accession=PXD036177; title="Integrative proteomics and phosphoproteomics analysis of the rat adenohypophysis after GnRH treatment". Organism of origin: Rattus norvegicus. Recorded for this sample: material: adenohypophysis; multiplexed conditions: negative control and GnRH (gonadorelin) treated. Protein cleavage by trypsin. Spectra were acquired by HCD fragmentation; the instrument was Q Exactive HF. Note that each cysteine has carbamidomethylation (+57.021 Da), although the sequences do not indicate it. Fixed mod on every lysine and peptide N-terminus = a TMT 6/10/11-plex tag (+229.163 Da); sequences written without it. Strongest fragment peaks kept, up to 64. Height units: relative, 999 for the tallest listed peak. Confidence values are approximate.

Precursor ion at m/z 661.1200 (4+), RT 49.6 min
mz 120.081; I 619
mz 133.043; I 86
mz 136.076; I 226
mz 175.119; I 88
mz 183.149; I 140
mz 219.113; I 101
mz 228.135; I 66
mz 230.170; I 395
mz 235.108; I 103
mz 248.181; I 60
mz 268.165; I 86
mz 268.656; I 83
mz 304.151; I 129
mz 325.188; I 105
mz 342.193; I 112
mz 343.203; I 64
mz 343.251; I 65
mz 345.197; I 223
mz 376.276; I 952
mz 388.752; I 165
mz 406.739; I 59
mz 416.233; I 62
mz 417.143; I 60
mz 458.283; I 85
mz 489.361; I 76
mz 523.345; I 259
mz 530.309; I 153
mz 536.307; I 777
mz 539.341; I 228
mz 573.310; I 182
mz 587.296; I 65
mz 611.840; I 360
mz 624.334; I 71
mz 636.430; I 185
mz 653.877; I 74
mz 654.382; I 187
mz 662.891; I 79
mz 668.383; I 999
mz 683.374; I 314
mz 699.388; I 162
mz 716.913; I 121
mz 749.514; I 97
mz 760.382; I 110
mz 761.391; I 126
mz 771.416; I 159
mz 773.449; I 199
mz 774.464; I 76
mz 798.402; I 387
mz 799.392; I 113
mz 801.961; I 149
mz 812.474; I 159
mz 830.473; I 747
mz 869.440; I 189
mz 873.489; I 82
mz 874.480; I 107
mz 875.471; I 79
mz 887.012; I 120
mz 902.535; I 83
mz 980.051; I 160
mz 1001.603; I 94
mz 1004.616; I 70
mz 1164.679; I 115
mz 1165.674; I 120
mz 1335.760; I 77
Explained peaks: {"y1 +K": 376.276, "y2 +C": 536.307, "y2(2+)": 268.656, "y3 +F": 683.374, "y3(2+)": 342.193, "y4 +D": 798.402, "y5 +A": 869.440, "b1 +N(deam)": 345.197, "b2 +L": 458.283, "b3 +D": 573.310, "b5(2+) +KE": 530.309, "b6(2+) +Y": 611.840, "b7 +L": 1335.760, "b7(2+)": 668.383, "b8(2+) +P": 716.913, "b9(2+) +I": 773.449, "b10(2+) +G": 801.961, "b11(2+) +G": 830.473, "b12(2+) +L": 887.012, "b14(2+) +AD": 980.051, "IGG internal": 228.135, "PIG internal": 268.165, "PIGG internal": 325.188, "F immonium": 120.081, "C(cam) immonium": 133.043, "Y immonium": 136.076, "cleaved tag": 230.170}
ID: N(deam)LDKEYLPIGGLADFCK 99%
Molecular formula: C112[13C]12H196N23[15N]3O34S | Error: +2.5 ppm | Observed mass: 2640.451 Da | Order not shown by the fragments: K4-E5